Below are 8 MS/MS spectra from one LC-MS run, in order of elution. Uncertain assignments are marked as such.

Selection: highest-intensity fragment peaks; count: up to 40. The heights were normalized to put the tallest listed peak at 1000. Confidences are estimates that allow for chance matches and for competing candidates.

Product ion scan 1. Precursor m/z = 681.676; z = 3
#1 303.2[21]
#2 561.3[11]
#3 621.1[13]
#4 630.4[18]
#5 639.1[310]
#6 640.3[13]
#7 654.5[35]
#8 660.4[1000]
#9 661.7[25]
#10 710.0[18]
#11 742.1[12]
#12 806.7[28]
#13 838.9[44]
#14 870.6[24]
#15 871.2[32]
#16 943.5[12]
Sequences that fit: {"(+229.16)-M(+15.99)M(+15.99)TK(+229.16)EELEEEQR": "90%"}
Formula: C78[13C]8H145N19[15N]2O31S2
Intensity explained: 5%
Labelled peaks:
- y2, 303.2
- b9^2+, 806.7
- b10^2+, 871.2

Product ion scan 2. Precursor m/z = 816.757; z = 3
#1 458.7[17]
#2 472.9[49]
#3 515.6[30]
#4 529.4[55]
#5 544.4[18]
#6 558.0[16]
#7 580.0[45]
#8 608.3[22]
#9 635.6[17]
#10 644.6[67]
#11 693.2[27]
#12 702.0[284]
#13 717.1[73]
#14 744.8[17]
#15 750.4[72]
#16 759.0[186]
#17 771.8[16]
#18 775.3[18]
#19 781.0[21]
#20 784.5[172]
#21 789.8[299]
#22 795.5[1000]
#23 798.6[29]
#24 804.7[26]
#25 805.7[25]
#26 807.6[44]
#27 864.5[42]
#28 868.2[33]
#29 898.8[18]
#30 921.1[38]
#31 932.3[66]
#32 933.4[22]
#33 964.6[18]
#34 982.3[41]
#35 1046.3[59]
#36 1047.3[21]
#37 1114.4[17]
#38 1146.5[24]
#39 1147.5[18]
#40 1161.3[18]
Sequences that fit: {"(+229.16)-K(+229.16)ENNLTEDNPNLSM(+15.99)AQR": "99%"}
Formula: C95[13C]8H172N28[15N]2O36S
Intensity explained: 25%
Labelled peaks:
- y5, 608.3
- y8, 932.3
- y9, 1046.3
- b8^2+, 702.0
- b9^2+, 759.0
- b10^2+, 807.6
- b11^2+, 864.5
- b12^2+, 921.1
- y8 iso1, 933.4
- y9 iso1, 1047.3

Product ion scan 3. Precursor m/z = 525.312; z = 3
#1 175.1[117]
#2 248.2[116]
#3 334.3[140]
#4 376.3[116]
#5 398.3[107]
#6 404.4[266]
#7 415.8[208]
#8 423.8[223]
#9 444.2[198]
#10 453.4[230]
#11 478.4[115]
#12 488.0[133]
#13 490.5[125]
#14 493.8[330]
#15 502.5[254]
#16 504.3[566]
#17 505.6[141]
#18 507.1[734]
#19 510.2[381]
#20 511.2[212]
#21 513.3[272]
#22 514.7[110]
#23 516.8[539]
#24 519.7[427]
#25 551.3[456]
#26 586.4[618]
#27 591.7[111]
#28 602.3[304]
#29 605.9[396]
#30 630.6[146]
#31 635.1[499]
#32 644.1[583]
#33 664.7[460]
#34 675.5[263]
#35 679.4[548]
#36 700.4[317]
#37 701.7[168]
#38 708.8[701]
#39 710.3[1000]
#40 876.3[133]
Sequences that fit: {"(+229.16)-K(+229.16)NEGVNWLR": "65%"}
Labelled peaks:
- y1, 175.1
- b3^2+, 415.8
- b4^2+, 444.2
- b5^2+, 493.8
- b6^2+, 551.3
- b7^2+, 644.1
- b8^2+, 700.4
- prec-H2O^3+, 519.7

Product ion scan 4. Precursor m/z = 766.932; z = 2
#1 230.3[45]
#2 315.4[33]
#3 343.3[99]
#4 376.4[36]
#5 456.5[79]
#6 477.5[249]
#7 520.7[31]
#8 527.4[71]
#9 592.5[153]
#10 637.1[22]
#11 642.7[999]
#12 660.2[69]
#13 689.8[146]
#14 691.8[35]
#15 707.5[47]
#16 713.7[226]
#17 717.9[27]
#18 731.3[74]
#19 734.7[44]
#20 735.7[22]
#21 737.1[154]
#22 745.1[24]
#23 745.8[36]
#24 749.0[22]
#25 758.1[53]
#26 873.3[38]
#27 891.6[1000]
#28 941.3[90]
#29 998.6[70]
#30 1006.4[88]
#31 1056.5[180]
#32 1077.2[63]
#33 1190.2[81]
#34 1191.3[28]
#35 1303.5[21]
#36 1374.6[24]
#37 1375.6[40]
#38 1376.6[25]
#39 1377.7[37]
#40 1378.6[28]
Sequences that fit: {"(+229.16)-ILADPSDDTK(+229.16)": "99%"}
Formula: C61[13C]8H115N13[15N]2O23
Intensity explained: 69%
Labelled peaks:
- y1, 376.4
- y2, 477.5
- y3, 592.5
- y4, 707.5
- y6, 891.6
- y7, 1006.4
- b1, 343.3
- b2, 456.5
- b3, 527.4
- b4, 642.7
- b7, 941.3
- b8, 1056.5
- a1, 315.4
- prec-H2O^2+, 758.1

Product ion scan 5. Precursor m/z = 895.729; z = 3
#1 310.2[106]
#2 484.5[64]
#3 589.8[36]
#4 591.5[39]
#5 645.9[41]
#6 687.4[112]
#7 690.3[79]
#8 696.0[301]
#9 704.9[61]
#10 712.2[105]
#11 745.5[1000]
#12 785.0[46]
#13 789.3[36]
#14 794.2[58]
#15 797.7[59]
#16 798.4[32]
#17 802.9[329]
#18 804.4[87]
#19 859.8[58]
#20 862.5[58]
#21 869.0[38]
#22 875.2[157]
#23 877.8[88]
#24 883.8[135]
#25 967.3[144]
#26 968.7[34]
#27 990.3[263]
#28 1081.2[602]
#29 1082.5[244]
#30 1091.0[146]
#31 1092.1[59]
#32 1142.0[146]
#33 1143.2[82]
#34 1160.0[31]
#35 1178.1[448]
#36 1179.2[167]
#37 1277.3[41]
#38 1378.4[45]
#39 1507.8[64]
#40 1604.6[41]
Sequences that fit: {"(+229.16)-TIM(+15.99)VNYNPETVSTDYDM(+15.99)C(+57.02)DR": "99%"}
Formula: C108[13C]4H174N27[15N]O42S3
Intensity explained: 72%
Labelled peaks:
- y5, 712.2
- y6, 875.2
- y7, 990.3
- y8, 1091.0
- y10, 1277.3
- y11, 1378.4
- y13, 1604.6
- y13^2+, 802.9
- y14^2+, 859.8
- b4, 690.3
- b5, 804.4
- b6, 967.3
- b7, 1081.2
- b10^2+, 704.9
- b11, 1507.8
- b12^2+, 797.7
- b10-H2O^2+, 696.0
- b11-H2O^2+, 745.5
- y19^2+ or y9, 1178.1
- y8 iso1, 1092.1

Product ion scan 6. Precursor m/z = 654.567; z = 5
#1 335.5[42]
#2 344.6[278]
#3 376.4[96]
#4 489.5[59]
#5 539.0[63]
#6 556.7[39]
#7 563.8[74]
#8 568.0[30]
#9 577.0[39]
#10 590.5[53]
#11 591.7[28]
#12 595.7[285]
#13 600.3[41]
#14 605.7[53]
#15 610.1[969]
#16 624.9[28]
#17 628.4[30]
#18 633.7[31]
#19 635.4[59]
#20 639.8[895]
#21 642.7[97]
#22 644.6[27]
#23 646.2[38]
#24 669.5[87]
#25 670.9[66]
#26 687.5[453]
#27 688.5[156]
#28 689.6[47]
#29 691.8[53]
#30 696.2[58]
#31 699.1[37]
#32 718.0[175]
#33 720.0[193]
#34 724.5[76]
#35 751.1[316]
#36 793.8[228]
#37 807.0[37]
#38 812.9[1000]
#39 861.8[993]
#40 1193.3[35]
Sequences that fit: {"(+229.16)-VGAVDADK(+229.16)HHSLGGQYGVQGFPTIK(+229.16)": "95%"}
Formula: C139[13C]12H237N36[15N]3O41
Intensity explained: 54%
Labelled peaks:
- y1, 376.4
- y2, 489.5
- y3, 590.5
- y4, 687.5
- y4^2+, 344.6
- b17^3+, 718.0
- b18^3+, 751.1
- b19^3+, 793.8
- b20^3+, 812.9
- b21^3+, 861.8
- y4-H2O, 669.5
- b6-H2O, 724.5
- y4 iso1, 688.5

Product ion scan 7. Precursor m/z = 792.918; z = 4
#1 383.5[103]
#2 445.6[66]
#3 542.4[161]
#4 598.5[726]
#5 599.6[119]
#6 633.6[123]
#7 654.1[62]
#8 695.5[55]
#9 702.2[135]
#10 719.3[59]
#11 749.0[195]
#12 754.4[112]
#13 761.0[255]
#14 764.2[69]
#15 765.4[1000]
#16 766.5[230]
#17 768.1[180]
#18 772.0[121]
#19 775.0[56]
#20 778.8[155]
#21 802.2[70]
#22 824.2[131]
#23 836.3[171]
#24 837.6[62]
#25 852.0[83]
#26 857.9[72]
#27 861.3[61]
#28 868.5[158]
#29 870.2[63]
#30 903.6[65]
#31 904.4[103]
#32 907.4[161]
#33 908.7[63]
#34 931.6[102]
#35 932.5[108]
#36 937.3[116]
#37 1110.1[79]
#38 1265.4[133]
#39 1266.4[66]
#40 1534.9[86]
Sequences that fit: {"(+229.16)-ASPLPPPPPPPGAEPAC(+57.02)PGSSAAAPEYK(+229.16)": "90%"}
Formula: C138[13C]8H224N32[15N]2O42S
Intensity explained: 53%
Labelled peaks:
- y4, 765.4
- y4^2+, 383.5
- y5, 836.3
- y6, 907.4
- y11^2+, 654.1
- b4, 598.5
- b5, 695.5
- b9^2+, 542.4
- b14, 1534.9
- b14^2+, 768.1
- b16^2+, 852.0
- b4 iso1, 599.6
- y4 iso1, 766.5

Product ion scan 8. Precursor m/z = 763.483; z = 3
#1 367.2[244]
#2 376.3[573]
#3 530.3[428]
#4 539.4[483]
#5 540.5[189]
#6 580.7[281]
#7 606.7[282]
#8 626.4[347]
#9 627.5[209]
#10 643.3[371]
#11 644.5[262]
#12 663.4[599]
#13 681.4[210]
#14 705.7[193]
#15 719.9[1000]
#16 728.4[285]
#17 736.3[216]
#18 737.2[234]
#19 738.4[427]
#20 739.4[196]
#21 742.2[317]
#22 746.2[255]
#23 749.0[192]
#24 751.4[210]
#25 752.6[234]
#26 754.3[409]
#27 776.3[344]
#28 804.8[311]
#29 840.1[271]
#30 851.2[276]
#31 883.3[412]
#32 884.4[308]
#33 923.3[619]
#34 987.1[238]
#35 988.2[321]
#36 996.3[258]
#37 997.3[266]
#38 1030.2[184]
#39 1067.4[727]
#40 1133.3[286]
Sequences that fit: {"(+229.16)-TIPGK(+229.16)QQLLIGAYAK(+229.16)": "80%"}
Labelled peaks:
- y1, 376.3
- y4, 681.4
- y5, 738.4
- y8^2+, 539.4
- y13^2+, 923.3
- b7^2+, 606.7
- b9^2+, 719.9
- b10^2+, 776.3
- b11^2+, 804.8
- b12^2+, 840.1
- y4-H2O or b8^2+, 663.4
- y5 iso1, 739.4

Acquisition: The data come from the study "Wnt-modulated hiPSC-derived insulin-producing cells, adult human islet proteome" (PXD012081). Source species: Homo sapiens. The sample: run type: fraction series; material: hiPSC-derived pancreatic endocrine cells and adult pancreatic islets (mixed in TMT pool); extract: basic pH reversed-phase peptide fraction. The proteins underwent trypsin digestion. Fragment spectra were generated by CID and measured on Orbitrap Fusion. The fragment scans are low resolution (about ±0.5 m/z).